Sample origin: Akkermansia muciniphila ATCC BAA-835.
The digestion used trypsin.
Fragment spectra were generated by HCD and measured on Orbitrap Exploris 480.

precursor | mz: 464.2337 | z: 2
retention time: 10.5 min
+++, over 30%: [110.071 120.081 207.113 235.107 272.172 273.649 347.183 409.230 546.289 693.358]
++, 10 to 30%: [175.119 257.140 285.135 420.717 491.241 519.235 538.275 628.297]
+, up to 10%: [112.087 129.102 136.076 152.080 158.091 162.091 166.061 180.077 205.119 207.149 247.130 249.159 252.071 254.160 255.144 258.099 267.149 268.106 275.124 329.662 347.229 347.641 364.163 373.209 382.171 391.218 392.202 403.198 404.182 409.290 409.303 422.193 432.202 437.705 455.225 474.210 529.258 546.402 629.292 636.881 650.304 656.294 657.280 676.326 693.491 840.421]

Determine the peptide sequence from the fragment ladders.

Precursor record: m/z 464.2337 | charge 2+ | neutral mass 926.453 Da.

Take water plus a proton (19.018) as the start and read the y series from the C-terminus:
y1 175.119: +156.101 = R
y2 272.172: +97.053 = P
y3 409.230: +137.058 = H
y4 546.289: +137.059 = H
y5 693.358: +147.069 = F
y6 840.421: +147.063 = F
Between the last y ion and the whole peptide (MH+): 87.04 = S

b series, N-terminal residue first, counted from a proton (1.007):
b2 235.107: +234.100 = tentatively A + Y, or F + S, or H + P, order unknown
b4 519.235: +284.128 = tentatively F + H, order unknown
b5 656.294: +137.059 = H
End of the b ladder to MH+ - H2O: 253.16 = tentatively P + R, order unknown

Match: SFFHHPR, calculated mass 926.451 Da.

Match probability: 0.99
Fragment matches: y1+ +R at 175.119, y2+ +P at 272.172, y3+ +H at 409.230, y4+ +H at 546.289, y4++ at 273.649, y5+ +F at 693.358, y5++ at 347.183, y6+ +F at 840.421, y6++ at 420.717, b2+ +SF at 235.107, b4+ +FH at 519.235, b5+ +H at 656.294, y1-NH3+ at 158.091, y2-H2O+ at 254.160, y2-NH3+ at 255.144, y3-H2O+ at 391.218, y3-NH3+ at 392.202, y4-NH3+ at 529.258, y5-NH3+ at 676.326, b3-H2O+ at 364.163, a2+ at 207.113, a4+ at 491.241, a5+ at 628.297, prec-H2O++ at 455.225, HH-CO internal at 247.130, FH-CO internal at 257.140, HH internal at 275.124, FH internal at 285.135, FHH internal at 422.193, FFH internal at 432.202, imm. H at 110.071, imm. R-NH3 at 112.087, imm. F at 120.081